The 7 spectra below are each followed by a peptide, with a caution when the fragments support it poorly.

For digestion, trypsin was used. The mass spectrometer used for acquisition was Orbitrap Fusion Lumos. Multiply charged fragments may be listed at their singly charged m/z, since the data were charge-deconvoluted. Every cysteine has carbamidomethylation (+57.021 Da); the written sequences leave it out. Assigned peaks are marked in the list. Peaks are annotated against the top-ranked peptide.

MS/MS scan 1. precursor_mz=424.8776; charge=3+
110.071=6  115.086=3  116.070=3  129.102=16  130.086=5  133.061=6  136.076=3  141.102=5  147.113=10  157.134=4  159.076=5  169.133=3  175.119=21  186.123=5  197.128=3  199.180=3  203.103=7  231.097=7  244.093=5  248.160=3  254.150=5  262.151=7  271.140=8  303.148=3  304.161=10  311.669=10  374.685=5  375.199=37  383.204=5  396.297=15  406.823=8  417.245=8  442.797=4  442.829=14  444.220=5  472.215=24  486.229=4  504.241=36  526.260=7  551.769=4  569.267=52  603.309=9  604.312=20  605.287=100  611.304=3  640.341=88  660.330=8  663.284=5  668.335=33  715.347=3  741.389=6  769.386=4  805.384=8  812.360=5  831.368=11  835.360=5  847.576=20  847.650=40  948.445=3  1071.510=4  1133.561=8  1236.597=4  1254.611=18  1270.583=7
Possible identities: unassigned

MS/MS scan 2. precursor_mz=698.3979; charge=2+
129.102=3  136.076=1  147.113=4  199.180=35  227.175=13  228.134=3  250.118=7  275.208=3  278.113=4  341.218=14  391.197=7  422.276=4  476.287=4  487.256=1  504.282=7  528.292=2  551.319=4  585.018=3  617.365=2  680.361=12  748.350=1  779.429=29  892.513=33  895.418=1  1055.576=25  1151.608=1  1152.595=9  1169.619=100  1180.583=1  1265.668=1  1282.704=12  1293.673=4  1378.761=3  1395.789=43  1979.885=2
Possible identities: unassigned

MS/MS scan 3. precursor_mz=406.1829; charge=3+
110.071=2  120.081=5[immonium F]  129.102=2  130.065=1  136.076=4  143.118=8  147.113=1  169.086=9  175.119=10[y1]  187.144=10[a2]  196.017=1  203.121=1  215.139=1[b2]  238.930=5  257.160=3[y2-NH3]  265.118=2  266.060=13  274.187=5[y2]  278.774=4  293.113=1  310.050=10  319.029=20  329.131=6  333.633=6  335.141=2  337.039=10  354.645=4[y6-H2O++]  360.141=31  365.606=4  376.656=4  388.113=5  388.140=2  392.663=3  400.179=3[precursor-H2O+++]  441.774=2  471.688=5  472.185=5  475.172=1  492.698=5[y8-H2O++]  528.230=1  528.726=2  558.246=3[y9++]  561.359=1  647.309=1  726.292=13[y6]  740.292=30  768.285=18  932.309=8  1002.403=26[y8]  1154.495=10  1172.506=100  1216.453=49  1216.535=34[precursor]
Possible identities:
  TLFEPGEMVR with a calcium ion in place of two protons (+37.947 Da) (unlocalised) [high, 90%]

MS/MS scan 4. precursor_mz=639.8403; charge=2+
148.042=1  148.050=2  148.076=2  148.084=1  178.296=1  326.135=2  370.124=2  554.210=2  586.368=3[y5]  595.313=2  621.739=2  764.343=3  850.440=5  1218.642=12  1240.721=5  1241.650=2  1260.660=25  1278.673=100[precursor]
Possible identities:
  VLVVEDNALLR with a calcium ion in place of two protons (+37.947 Da) (unlocalised) [low, 40%]

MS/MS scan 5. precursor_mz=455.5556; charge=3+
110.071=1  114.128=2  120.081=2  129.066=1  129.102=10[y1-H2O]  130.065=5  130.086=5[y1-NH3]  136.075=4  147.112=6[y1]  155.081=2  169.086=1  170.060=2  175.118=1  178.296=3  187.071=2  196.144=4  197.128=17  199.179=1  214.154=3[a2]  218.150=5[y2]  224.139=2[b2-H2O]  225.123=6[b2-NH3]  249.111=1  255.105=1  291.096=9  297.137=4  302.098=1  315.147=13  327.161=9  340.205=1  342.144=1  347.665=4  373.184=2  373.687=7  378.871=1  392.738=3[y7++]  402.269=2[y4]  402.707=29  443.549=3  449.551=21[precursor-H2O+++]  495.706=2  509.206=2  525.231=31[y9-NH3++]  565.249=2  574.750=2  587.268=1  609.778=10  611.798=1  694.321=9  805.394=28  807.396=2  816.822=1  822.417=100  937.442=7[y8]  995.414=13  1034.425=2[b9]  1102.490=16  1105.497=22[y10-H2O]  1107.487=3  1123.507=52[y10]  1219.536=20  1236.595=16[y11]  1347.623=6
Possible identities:
  QLGEDPWVAIAK and a calcium ion in place of two protons (+37.947 Da), position not fixed by the fragments [high, 90%]

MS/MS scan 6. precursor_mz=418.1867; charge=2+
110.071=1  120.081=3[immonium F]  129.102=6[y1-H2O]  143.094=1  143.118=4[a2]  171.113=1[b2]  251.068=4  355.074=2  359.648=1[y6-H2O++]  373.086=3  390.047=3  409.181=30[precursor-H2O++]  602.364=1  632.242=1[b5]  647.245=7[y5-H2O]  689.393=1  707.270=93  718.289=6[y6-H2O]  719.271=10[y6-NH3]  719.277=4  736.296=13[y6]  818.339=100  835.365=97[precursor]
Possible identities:
  VAEFFGK with a calcium ion in place of two protons (+37.947 Da) (unlocalised) [moderate, 75%]

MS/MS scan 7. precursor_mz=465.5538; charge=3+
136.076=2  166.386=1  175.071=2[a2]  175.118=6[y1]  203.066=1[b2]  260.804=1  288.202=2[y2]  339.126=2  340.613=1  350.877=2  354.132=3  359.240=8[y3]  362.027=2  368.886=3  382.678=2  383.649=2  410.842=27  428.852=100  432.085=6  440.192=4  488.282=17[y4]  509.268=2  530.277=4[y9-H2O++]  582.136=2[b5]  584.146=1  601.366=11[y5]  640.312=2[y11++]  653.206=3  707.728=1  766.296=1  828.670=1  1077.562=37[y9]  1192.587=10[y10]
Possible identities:
  DSDPEVLLEAIR plus a calcium ion in place of two protons (+37.947 Da), site not determined [high, 90%]